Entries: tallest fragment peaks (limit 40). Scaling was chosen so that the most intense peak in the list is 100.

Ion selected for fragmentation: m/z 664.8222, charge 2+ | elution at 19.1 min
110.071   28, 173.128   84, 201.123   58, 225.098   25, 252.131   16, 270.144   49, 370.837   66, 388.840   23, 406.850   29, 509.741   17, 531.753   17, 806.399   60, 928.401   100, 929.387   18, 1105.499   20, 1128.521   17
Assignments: y10 928.401; y12 +SI 1128.521; b2 +VT 201.123; b9 806.399; b3-H2O 270.144; a2 173.128
Best match: VTSIGSSSSSMGTK, probability 0.60
Precursor neutral mass: 1327.630 Da

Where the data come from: The material is from Saccharomyces cerevisiae. Experimental condition: strain: BY4741; material: cells; genotype: NAT3-protein A tagged; treatment: bait Nat3p (NatB); extract: IgG affinity purification of translating ribosomes (sel-TRAP). Proteolysis was carried out with trypsin. Note that the data were acquired on Q Exactive with HCD fragmentation.